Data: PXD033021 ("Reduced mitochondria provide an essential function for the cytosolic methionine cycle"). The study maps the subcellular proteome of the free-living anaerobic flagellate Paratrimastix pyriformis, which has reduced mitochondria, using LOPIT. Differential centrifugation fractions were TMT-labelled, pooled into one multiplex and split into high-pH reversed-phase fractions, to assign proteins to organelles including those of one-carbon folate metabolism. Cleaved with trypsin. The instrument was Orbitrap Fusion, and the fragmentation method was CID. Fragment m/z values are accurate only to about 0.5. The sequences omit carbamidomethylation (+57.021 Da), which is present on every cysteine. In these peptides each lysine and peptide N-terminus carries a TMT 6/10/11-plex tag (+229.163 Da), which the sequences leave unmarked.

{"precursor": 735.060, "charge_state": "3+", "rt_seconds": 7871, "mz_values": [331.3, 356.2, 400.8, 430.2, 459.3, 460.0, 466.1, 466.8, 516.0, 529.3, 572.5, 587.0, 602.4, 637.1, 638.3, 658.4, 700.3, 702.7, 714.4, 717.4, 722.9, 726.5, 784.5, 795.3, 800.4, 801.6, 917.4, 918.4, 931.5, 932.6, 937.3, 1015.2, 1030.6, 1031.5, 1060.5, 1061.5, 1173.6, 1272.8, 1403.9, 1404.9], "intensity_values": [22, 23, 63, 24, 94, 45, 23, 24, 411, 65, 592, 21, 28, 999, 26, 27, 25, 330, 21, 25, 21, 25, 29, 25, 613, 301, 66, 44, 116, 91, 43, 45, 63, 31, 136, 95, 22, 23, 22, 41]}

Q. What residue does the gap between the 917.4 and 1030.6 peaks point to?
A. Gap of 113.2 observed, consistent with residue mass 113.1 for leucine or isoleucine (L/I).

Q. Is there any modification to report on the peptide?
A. No, none.

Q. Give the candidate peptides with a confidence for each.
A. EVAPYQLIEMPTGDVGVR
ID confidence: 99%
Next best: none

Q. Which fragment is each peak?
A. y8^2 400.8 | b6^2 459.3 | y9^2 466.1 | b7^2 516.0 | b3 529.3 | b8^2 572.5 | y6 602.4 | b9^2 637.1 | b10^2 702.7 | y8 800.4 | b6 917.4 | b6 iso1 918.4 | y9 931.5 | b17^2 1015.2 | b7 1030.6 | b7 iso1 1031.5 | y10 1060.5 | y10 iso1 1061.5 | y11 1173.6 | b9 1272.8 | b10 1403.9

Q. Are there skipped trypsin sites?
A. No missed cleavages.

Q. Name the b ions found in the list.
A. b3, b6, b7, b8, b9, b10 and b17.

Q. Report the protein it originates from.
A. 97 kDa heat shock protein (PAPYR_1497, A0ABQ8UTH8), residues 96 to 113.